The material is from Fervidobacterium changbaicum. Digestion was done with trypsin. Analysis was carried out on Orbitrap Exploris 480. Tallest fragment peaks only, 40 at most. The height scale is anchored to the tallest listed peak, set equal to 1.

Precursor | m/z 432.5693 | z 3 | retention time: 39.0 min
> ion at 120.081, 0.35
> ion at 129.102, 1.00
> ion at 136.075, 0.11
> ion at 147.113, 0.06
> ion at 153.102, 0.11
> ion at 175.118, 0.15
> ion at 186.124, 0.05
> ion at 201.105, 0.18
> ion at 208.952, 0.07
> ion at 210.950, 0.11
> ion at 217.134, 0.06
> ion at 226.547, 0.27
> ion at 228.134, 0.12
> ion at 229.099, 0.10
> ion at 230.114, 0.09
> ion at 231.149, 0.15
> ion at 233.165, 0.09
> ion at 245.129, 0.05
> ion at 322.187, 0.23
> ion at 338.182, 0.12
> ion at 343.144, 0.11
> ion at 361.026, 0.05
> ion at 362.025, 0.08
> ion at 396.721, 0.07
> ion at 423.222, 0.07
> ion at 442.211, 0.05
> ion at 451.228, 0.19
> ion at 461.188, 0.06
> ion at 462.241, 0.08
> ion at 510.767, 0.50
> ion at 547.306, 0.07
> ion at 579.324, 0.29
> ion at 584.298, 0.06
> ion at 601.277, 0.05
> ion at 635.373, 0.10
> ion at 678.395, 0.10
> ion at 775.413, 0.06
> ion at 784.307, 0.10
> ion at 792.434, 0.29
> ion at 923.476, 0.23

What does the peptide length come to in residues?
It has 10 residues.

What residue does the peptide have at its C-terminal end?
R (arginine).

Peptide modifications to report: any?
No, none to report.

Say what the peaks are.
[(120.081, "immonium F"), (175.118, "y1"), (201.105, "internal-PM-28"), (217.134, "internal-FP-28"), (229.099, "internal-PM"), (245.129, "internal-FP"), (322.187, "y2"), (343.144, "internal-PMN"), (396.721, "y6^2"), (442.211, "internal-PMNV"), (451.228, "y3"), (462.241, "y7^2"), (510.767, "y8^2"), (579.324, "y4"), (584.298, "y9^2"), (601.277, "b5-17"), (678.395, "y5"), (775.413, "y6-17"), (792.434, "y6"), (923.476, "y7")]

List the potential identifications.
KFPMNVKEFR
How sure: 0.99
Competing matches: none